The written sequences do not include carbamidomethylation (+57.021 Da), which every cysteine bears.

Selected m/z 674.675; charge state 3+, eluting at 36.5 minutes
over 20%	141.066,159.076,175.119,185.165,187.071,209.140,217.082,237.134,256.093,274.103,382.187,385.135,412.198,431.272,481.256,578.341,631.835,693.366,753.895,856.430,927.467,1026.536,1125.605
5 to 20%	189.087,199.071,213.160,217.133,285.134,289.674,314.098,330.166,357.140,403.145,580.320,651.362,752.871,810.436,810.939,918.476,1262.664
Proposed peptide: ADSELPFHVVAYDFGAKR 99%
Molecular formula: C93H136N24O27 | Cleavages seen: 13 of 17 | Source protein: Carbamoyl phosphate synthase small chain (carA, B6ENC9) | Protein positions: 191-208 | Order not fixed by the main ion series: A1-D2, P6-F7, G15-K17
Explained peaks: {"175.12": "y1", "431.27": "y4", "578.34": "y5", "289.67": "y5++", "693.37": "y6", "856.43": "y7", "927.47": "y8", "1026.54": "y9", "1125.61": "y10", "1262.66": "y11", "631.84": "y11++", "753.90": "y13++", "810.44": "y14++", "918.48": "y16++", "187.07": "b2", "274.10": "b3", "403.15": "b4", "256.09": "b3-H2O", "385.14": "b4-H2O", "159.08": "a2", "189.09": "internal-SE-CO", "199.07": "internal-SE-H2O", "209.14": "internal-HV-CO", "217.08": "internal-SE", "237.13": "internal-HV", "285.13": "internal-FH", "330.17": "internal-SEL", "382.19": "internal-PFH", "481.26": "internal-PFHV", "580.32": "internal-PFHVV", "651.36": "internal-PFHVVA", "810.94": "y14++ isotope"}

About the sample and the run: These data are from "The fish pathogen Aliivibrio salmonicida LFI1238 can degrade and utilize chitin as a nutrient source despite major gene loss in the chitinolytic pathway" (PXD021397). The sample analysed here came from Aliivibrio salmonicida LFI1238. Recorded for this sample: strain: LFI1238; medium: minimal medium with 1% beta-chitin as sole carbon source; time: mid-exponential phase. Cleavage enzyme: trypsin. Instrument: Q Exactive; fragmentation: HCD.